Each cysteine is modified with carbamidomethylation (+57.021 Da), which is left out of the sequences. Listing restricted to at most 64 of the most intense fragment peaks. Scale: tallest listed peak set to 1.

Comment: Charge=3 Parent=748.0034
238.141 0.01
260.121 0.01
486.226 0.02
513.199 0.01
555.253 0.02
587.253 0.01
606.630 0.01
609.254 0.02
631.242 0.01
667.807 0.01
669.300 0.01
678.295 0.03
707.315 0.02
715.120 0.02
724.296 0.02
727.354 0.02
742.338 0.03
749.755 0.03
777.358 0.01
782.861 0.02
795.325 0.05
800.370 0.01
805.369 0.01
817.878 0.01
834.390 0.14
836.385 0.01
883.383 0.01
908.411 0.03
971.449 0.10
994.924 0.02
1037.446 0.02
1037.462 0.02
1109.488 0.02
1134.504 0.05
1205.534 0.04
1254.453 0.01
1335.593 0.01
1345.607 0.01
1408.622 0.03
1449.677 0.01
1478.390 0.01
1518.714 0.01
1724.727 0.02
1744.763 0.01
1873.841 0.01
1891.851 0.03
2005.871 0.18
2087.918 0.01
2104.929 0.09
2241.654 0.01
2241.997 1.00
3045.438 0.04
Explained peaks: 678.295 (y5); 777.358 (y6 +V); 834.390 (y7 +G); 971.449 (y8 +H); 486.226 (y8^2+); 1134.504 (y9 +Y); 1205.534 (y10 +A); 667.807 (y11^2+ +E); 1518.714 (y13 +AI); 2005.871 (y17); 2104.929 (y18 +V); 609.254 (b5); 724.296 (b6 +D); 795.325 (b7 +A); 908.411 (b8 +I); 1037.446 (b9 +E); 1408.622 (b12 +AYH); 782.861 (b14^2+ +GV); 1724.727 (b15 +C); 1744.763 (y15-H2O); 1873.841 (y16-NH3); 994.924 (y17-NH3^2+); 2087.918 (y18-NH3); 742.338 (precursor-NH3^3+); 2241.997 (precursor)
Match: HVDQEDAIEAYHGVCQTNR - 99%
Chemical formula: C92H140N30O34S; Backbone bonds with an ion: 13 of 18

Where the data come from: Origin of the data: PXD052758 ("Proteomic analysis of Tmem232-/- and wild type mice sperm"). Sample species: Mus musculus. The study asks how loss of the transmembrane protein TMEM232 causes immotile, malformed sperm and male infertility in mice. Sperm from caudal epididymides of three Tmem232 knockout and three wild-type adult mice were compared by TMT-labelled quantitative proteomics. Experimental condition: material: sperm from caudal epididymis; time: 8 weeks old; multiplexed genotypes: Tmem232 knockout and wild type. The protease here was trypsin. Instrument: timsTOF Pro. Multiply charged fragments may be listed at their singly charged m/z, since the data were charge-deconvoluted.